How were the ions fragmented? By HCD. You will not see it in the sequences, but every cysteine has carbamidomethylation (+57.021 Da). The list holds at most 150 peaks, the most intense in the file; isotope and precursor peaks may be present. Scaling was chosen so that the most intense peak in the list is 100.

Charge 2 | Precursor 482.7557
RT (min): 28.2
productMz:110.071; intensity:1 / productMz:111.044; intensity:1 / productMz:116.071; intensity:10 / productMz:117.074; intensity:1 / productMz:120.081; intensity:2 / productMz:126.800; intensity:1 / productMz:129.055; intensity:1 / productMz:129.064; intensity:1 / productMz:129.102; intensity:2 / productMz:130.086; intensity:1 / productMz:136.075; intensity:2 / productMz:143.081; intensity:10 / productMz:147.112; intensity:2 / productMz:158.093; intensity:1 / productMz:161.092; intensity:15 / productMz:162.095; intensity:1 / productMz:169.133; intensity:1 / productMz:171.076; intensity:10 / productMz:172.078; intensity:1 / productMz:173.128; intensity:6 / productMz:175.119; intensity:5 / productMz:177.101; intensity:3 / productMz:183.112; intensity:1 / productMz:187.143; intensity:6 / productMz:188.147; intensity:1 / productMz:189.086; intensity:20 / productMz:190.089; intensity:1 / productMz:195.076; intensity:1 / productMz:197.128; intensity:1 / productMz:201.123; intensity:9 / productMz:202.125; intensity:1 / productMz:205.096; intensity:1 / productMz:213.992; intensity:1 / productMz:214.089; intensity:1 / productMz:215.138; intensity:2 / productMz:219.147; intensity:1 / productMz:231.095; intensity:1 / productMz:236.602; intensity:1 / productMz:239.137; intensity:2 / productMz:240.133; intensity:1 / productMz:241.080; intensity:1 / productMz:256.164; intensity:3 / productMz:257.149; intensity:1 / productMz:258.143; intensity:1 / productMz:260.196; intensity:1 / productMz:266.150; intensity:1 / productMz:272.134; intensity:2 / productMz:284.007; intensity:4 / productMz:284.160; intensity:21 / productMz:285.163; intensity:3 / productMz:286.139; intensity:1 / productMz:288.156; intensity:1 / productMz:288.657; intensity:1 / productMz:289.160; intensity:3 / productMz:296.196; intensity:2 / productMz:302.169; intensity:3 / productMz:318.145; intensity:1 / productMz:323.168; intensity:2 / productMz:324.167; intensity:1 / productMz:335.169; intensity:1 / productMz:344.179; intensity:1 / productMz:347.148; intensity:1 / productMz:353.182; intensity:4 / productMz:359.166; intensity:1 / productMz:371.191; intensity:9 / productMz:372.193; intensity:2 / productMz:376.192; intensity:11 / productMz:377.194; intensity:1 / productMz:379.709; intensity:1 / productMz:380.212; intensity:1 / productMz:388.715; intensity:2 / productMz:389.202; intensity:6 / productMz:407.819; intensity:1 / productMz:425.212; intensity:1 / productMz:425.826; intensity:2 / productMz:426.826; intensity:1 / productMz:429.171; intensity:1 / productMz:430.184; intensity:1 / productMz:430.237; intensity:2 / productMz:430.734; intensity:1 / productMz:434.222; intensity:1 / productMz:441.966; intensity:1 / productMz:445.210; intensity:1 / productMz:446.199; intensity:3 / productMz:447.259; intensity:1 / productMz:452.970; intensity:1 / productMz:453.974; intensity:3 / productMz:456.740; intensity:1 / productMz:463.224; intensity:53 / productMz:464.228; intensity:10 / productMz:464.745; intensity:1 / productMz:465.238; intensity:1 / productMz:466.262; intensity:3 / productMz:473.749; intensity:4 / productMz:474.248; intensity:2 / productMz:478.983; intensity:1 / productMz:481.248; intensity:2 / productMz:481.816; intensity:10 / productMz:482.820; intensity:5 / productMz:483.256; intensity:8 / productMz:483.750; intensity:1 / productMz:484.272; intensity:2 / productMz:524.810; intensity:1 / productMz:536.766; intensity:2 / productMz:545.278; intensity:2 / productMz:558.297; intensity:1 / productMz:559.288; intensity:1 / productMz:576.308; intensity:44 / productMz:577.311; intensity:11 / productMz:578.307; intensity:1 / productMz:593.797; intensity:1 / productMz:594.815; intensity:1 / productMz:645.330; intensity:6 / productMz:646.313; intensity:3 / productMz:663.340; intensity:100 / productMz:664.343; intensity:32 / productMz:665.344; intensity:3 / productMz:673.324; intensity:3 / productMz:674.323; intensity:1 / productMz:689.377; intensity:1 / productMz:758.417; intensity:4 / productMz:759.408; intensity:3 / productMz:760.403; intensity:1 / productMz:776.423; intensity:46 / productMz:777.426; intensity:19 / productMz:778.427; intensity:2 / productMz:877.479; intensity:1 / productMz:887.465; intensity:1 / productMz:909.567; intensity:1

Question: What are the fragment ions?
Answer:
175.12: y1
289.16: y2
376.19: y3
463.22: y4
576.31: y5
288.66: y5²⁺
663.34: y6
776.42: y7
388.72: y7²⁺
877.48: y8
189.09: b2
302.17: b3
389.20: b4
158.09: y1-NH3
272.13: y2-NH3
359.17: y3-NH3
445.21: y4-H2O
446.20: y4-NH3
558.30: y5-H2O
645.33: y6-H2O
646.31: y6-NH3
323.17: y6-H2O²⁺
758.42: y7-H2O
379.71: y7-H2O²⁺
430.24: y8-H2O²⁺
171.08: b2-H2O
284.16: b3-H2O
371.19: b4-H2O
161.09: a2
473.75: precursor-H2O²⁺
173.13: internal-LS-CO
183.11: internal-LS-H2O
187.14: internal-TL-CO
197.13: internal-TL-H2O
201.12: internal-LS
215.14: internal-TL
288.16: internal-SLS
162.10: a2 M+1
172.08: b2-H2O M+1
188.15: internal-TL-CO M+1
190.09: b2 M+1
202.13: internal-LS M+1
285.16: b3-H2O M+1
372.19: b4-H2O M+1
377.19: y3 M+1
380.21: y7-H2O²⁺ M+1
430.73: y8-H2O²⁺ M+1
464.23: y4 M+1
474.25: precursor-H2O²⁺ M+1
577.31: y5 M+1
664.34: y6 M+1
665.34: y6 M+2
777.43: y7 M+1
778.43: y7 M+2

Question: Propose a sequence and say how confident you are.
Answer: STLSLSSNR (0.99)

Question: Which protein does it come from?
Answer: Outer dense fiber protein 4 (ODF4, Q2M2E3), residues 48 to 56.

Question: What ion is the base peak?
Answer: It is y6 at m/z 663.340: the last 6 residues (SLSSNR), charge 1+.